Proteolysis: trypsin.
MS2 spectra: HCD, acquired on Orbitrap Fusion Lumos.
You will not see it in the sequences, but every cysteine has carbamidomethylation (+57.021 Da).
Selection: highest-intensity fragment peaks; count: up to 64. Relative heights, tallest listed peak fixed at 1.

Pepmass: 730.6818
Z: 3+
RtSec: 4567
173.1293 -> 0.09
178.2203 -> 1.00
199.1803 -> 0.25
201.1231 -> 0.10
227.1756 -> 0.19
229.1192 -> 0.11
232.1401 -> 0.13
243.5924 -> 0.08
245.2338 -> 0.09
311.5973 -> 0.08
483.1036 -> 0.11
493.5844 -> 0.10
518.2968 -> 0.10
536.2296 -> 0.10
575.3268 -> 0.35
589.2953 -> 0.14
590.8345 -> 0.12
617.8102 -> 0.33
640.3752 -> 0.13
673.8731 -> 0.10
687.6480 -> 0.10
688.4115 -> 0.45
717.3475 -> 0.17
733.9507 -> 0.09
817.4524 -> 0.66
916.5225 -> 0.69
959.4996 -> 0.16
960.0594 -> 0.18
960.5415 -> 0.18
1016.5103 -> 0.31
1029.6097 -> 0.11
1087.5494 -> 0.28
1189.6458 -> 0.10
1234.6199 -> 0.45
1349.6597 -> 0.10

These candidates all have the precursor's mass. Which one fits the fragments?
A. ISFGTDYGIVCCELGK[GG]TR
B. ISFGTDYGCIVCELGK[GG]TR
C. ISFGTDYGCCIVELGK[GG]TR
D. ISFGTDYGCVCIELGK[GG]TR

ISFGTDYGCCIVELGK[GG]TR, labeled C.

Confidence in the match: near certain
Fragment annotation: 916.5225 = y7, 817.4524 = y6, 688.4115 = y5, 575.3268 = y4, 1029.6097 = y8, 1189.6458 = y9, 201.1231 = b2, 518.2968 = y3, 1349.6597 = y10, 173.1293 = a2